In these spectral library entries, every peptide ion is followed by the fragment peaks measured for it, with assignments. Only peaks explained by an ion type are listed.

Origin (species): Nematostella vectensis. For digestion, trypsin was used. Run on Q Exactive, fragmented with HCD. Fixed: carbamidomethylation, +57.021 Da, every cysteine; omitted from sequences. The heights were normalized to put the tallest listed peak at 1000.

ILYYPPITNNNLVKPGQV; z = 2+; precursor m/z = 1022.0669
183.1490 : 51 PI-CO internal,
199.1804 : 186 a2,
211.1431 : 22 PI internal,
227.1753 : 533 b2,
228.1342 : 51 y2-H2O,
229.1184 : 20 y2-NH3,
246.1451 : 22 y2,
249.1605 : 21 LY-CO internal,
277.1544 : 65 LY internal,
283.1404 : 76 PGQ internal,
299.1392 : 170 YY-CO internal,
308.1967 : 63 PPI internal,
327.1336 : 89 YY internal,
390.2387 : 405 b3,
400.2190 : 329 y4,
440.2179 : 54 LYY internal,
525.3063 : 81 a4,
528.3151 : 204 y5,
553.3047 : 23 b4,
627.3850 : 44 y6,
697.3972 : 45 y13²⁺,
737.4054 : 53 y14-NH3²⁺,
740.4642 : 22 y7,
745.9193 : 1000 y14²⁺,
827.4549 : 47 y15²⁺,
963.5295 : 208 b17²⁺,
1082.5931 : 21 y10,
1183.6364 : 86 y11,
1393.7791 : 179 y13,
1473.8102 : 79 y14-NH3,
1490.8334 : 683 y14,
1653.8934 : 20 y15
Est. probability: 0.99

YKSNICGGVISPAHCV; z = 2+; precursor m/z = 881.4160
136.0760 : 349 immonium Y,
202.0819 : 179 SN internal,
278.1166 : 438 y2,
292.1656 : 526 b2,
306.1571 : 139 PAH internal,
379.1996 : 90 b3,
415.1747 : 839 y3,
461.2410 : 92 y9-H2O²⁺,
486.2112 : 113 y4,
583.2719 : 600 y5,
606.3222 : 110 b5,
670.2946 : 1000 y6,
742.8660 : 171 b14²⁺,
783.3692 : 115 y7,
823.3862 : 149 b7,
872.4119 : 148 p-H2O²⁺,
979.4561 : 167 b9,
996.4977 : 396 y10,
1092.5603 : 402 b10,
1156.5251 : 573 y11,
1179.5868 : 177 b11,
1269.6072 : 142 y12,
1347.6768 : 204 b13,
1470.6827 : 471 y14
Est. probability: 0.90

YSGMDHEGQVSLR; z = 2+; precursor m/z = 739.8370
110.0718 : 575 immonium H,
136.0757 : 1000 immonium Y,
173.1290 : 60 SL-CO internal,
175.1192 : 505 y1,
201.1241 : 77 SL internal,
223.1080 : 131 a2,
251.1036 : 98 b2,
267.1080 : 379 HE internal,
290.1132 : 420 b3-H2O,
308.1227 : 251 b3,
375.2351 : 341 y3,
463.2462 : 719 y8²⁺,
474.3026 : 92 y4,
520.7565 : 129 y9²⁺,
614.7914 : 748 y11²⁺,
649.3051 : 61 y12-H2O²⁺,
658.3043 : 690 y12²⁺,
659.3853 : 975 y6,
663.2546 : 95 a6,
691.2545 : 222 b6,
730.8299 : 511 p-H2O²⁺,
788.4238 : 778 y7,
820.3008 : 85 b7,
925.4854 : 614 y8,
1040.5059 : 395 y9,
1171.5337 : 84 y10,
1228.5828 : 102 y11
Est. probability: 0.99